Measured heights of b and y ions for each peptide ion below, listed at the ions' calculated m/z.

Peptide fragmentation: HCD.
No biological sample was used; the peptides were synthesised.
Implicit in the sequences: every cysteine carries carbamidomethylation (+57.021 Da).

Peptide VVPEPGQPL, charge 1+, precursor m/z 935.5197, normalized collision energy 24
425.2395 | 10 (b4)
511.2875 | 519 (y5)
707.3723 | 380 (b7)
737.3828 | 999 (y7)

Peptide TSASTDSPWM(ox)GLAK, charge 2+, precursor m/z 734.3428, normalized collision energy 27
147.1128 | 140 (y1)
189.0870 | 410 (b2)
218.1499 | 290 (y2)
260.1241 | 260 (b3)
331.2340 | 30 (y3)
347.1561 | 220 (b4)
388.2554 | 300 (y4)
409.7151 | 60 (y7++)
448.2038 | 40 (b5)
453.2311 | 40 (y8++)
510.7446 | 20 (y9++)
535.2908 | 160 (y5)
561.2684 | 70 (y10++)
563.2308 | 150 (b6)
604.7844 | 90 (y11++)
640.3030 | 120 (y12++)
650.2628 | 70 (b7)
683.8190 | 30 (y13++)
721.3702 | 80 (y6)
818.4229 | 999 (y7)
905.4550 | 709 (y8)
933.3948 | 20 (b9)
1020.4819 | 699 (y9)
1080.4303 | 20 (b10)
1121.5295 | 529 (y10)
1208.5616 | 549 (y11)
1250.5358 | 30 (b12)
1279.5988 | 240 (y12)
1366.6307 | 20 (y13)

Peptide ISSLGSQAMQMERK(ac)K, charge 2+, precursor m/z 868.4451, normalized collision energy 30
147.1128 | 60 (y1)
201.1234 | 190 (b2)
288.1554 | 220 (b3)
317.2183 | 210 (y2)
473.3195 | 360 (y3)
596.3022 | 50 (y9++)
602.3621 | 290 (y4)
639.8183 | 300 (y10++)
668.3290 | 779 (y11++)
673.3515 | 50 (b7)
724.8710 | 589 (y12++)
733.4025 | 390 (y5)
744.3887 | 80 (b8)
768.3871 | 999 (y13++)
811.9031 | 849 (y14++)
861.4611 | 579 (y6)
992.5016 | 809 (y7)
1063.5387 | 889 (y8)
1191.5973 | 450 (y9)
1278.6293 | 460 (y10)
1335.6508 | 989 (y11)
1535.7668 | 70 (y13)